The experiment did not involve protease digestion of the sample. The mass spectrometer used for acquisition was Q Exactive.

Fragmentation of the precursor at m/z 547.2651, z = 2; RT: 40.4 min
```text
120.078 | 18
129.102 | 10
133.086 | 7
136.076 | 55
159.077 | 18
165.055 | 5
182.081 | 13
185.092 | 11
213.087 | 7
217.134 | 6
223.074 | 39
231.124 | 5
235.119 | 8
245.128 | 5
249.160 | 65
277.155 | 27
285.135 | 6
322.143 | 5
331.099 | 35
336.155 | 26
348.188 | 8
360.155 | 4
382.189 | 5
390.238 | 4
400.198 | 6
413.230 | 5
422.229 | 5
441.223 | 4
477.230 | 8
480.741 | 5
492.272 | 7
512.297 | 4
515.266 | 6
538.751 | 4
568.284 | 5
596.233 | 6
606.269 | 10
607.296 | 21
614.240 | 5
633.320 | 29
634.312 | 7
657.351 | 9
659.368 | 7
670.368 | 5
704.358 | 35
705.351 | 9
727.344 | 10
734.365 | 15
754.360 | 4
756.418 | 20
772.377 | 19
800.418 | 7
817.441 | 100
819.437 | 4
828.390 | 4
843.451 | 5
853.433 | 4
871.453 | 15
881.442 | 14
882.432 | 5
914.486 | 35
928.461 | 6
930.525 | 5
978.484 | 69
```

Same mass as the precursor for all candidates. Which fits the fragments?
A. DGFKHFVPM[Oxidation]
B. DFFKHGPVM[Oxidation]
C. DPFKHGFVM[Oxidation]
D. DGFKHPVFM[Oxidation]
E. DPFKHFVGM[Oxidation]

Best fit: E
The b and y ions that match come to 2 for A, 2 for B, 8 for C, 2 for D and 11 for E.

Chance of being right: 0.99
Interpreted peaks: y(2)-CH4SO at 159.077 | a(2) at 185.092 | b(2) at 213.087 | y(2) at 223.074 | y(3) at 322.143 | b(3) at 360.155 | FKH internal at 413.230 | y(7)^2 at 441.223 | KHFV internal at 512.297 | precursor-NH3^2 at 538.751 | y(5) at 606.269 | b(5)-H2O at 607.296 | PFKHF internal at 657.351 | y(6)-CH4SO at 670.368 | y(6) at 734.365 | b(6)-H2O at 754.360 | PFKHFV internal at 756.418 | b(6) at 772.377 | y(7)-CH4SO at 817.441 | a(7) at 843.451 | b(7)-H2O at 853.433 | b(7) at 871.453 | y(8)-CH4SO at 914.486 | b(8) at 928.461 | y(8) at 978.484